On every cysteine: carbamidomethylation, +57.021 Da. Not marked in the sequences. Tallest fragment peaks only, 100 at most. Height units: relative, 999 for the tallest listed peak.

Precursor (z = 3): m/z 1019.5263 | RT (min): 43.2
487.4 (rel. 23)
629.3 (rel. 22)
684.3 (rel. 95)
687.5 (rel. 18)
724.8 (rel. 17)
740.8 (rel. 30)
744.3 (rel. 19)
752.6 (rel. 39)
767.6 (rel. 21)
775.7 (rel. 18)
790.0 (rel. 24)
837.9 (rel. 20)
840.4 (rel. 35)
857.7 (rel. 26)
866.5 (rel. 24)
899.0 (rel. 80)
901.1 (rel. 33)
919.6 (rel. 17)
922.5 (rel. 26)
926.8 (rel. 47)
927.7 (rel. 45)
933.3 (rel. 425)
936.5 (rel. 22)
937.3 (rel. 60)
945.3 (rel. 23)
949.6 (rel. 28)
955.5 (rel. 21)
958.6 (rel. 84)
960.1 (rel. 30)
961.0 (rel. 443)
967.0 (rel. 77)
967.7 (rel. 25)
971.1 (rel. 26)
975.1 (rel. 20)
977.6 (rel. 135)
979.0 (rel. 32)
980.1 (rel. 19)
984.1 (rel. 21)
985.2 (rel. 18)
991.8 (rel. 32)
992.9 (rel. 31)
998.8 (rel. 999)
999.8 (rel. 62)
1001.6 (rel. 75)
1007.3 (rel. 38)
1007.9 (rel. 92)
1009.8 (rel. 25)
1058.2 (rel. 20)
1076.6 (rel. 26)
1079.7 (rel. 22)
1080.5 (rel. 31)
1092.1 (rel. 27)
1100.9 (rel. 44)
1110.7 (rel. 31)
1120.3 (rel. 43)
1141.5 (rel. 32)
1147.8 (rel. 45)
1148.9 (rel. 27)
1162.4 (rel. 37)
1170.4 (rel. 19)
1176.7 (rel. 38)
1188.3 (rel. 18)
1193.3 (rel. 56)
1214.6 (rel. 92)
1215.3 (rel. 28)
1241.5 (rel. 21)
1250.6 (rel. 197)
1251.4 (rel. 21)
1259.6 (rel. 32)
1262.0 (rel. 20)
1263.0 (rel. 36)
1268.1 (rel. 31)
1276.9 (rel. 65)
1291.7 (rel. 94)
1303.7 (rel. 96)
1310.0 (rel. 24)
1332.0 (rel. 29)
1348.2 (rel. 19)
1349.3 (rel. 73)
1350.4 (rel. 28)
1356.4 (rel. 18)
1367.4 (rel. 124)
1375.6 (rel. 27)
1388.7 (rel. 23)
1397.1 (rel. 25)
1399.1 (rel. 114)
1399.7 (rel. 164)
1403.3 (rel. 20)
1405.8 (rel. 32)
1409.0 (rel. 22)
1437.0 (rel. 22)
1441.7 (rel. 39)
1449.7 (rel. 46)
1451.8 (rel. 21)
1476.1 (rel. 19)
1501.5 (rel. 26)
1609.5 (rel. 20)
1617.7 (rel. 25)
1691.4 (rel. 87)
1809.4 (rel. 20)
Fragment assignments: 487.4 (y(4)), 629.3 (y(6)), 740.8 (b(14)++), 840.4 (y(8)-NH3), 933.3 (y(25)+++), 958.6 (y(17)++), 961.0 (y(26)-H2O+++), 1079.7 (y(19)++), 1141.5 (b(11)), 1214.6 (b(22)++), 1399.7 (y(25)++)
Peptide candidates:
1) GTTPTVNDIIENPKNISFEELDAAQIAR, 99%
Modified residues: none; Formula: C132H214N36O47; Monoisotopic mass: 3055.5462 Da; Bonds covered: 6 of 27; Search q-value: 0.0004; Order not fixed by the main ion series: G1-T3, P4-I9, I10-E11, N12-K14, N15-D22, Q25-R28

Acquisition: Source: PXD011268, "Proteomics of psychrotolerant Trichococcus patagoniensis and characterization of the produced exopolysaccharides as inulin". The sample is from Trichococcus patagoniensis. Sample conditions: strain: DSM 18806T; material: cells; treatment: growth at 30 °C; extract: French press lysate, in-gel tryptic digest; fraction: gel slice b. The sample was digested using trypsin. Tandem mass spectra were obtained on LTQ Orbitrap by means of CID fragmentation. Fragment masses are of low resolution, good to about 0.5 m/z.